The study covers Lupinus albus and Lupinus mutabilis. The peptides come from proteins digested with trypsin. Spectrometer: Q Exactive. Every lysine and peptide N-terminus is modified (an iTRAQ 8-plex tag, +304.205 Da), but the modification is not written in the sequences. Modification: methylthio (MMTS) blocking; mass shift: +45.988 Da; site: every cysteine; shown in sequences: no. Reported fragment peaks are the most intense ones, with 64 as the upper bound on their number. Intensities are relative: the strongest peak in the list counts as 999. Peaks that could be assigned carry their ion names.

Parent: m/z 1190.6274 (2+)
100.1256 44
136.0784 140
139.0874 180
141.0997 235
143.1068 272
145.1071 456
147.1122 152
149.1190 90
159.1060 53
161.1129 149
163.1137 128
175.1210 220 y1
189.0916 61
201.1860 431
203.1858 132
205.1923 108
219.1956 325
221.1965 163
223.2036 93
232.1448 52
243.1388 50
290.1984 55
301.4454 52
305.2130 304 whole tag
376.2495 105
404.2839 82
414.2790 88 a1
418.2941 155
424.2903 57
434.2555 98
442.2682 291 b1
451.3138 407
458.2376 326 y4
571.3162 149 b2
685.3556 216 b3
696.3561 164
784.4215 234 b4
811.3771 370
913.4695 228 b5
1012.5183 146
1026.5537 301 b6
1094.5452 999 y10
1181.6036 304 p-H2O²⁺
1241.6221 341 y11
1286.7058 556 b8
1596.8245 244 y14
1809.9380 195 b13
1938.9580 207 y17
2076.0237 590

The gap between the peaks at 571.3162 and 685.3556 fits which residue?
The gap comes to 114.0394. The residue that fits is asparagine (N), residue mass 114.0429.

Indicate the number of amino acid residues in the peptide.
Residues: 18.

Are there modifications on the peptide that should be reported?
No, none.

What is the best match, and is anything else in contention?
HENVELLFPPEEAIPGER, probability 0.99

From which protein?
Putative nucleic acid-binding protein (Lalb_Chr01g0000441, A0A6A4R3A0, Lupinus albus), residues 172 to 189 (not unique: other genes encoding it, 1).

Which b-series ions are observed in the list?
b1, b2, b3, b4, b5, b6, b8 and b13.

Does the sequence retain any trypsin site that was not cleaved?
None.